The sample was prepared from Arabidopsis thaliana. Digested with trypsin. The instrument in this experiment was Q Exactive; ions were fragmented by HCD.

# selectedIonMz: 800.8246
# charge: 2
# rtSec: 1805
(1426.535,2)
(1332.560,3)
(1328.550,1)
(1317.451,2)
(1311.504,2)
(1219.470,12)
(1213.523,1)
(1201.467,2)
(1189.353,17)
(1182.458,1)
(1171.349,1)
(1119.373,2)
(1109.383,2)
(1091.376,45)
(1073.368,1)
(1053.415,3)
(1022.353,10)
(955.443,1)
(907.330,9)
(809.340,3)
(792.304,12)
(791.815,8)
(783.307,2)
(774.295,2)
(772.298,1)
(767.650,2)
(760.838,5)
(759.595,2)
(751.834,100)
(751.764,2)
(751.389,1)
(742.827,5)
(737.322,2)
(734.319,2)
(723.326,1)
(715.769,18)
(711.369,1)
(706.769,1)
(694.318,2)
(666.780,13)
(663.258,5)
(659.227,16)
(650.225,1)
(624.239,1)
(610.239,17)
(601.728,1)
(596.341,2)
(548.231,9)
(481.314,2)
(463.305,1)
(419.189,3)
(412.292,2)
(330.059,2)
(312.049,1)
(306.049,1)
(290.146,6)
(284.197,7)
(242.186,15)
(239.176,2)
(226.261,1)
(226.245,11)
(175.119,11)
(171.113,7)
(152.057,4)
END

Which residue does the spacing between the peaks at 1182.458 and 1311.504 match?
Gap: 129.046 | Match: glutamate (E) | Residue mass: 129.043

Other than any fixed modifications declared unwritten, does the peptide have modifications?
Yes, modified as follows: phosphorylation on S5.

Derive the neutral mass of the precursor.
Evaluating 2 × (m/z − 1.00728) gives 1599.635 Da.

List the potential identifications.
1) GILKS[+79.9663]DDEDEEDR (prob. 0.99)

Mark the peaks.
b2 at 171.113; y1 at 175.119; int LK at 242.186; b3 at 284.197; y2 at 290.146; b4 at 412.292; y3 at 419.189; b5-98 at 481.314; y4 at 548.231; b6-98 at 596.341; y10-98^2+ at 610.239; y10-18^2+ at 650.225; y10^2+ at 659.227; y5 at 663.258; y11-98^2+ at 666.780; b6 at 694.318; y11-18^2+ at 706.769; b7-98 at 711.369; y11^2+ at 715.769; y12-98^2+ at 723.326; p-98^2+ at 751.834; y6-18 at 774.295; p-18^2+ at 791.815; y6 at 792.304; b7 at 809.340; y7 at 907.330; b9-98 at 955.443; y8 at 1022.353; b9 at 1053.415; y9-98 at 1091.376; y9-18 at 1171.349; b10 at 1182.458; y9 at 1189.353; b11-98 at 1213.523; y10-98 at 1219.470; b11 at 1311.504; y10 at 1317.451; b12-98 at 1328.550; y11-98 at 1332.560; b12 at 1426.535

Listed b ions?
b2, b3, b4, b6, b7, b9, b10, b11 and b12.

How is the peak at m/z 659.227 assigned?
m/z 659.227, ion y10^2+, the last 10 residues (KSDDEDEEDR), charge 2+.

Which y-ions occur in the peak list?
y1, y2, y3, y4, y5, y6, y7, y8, y9, y10 and y11.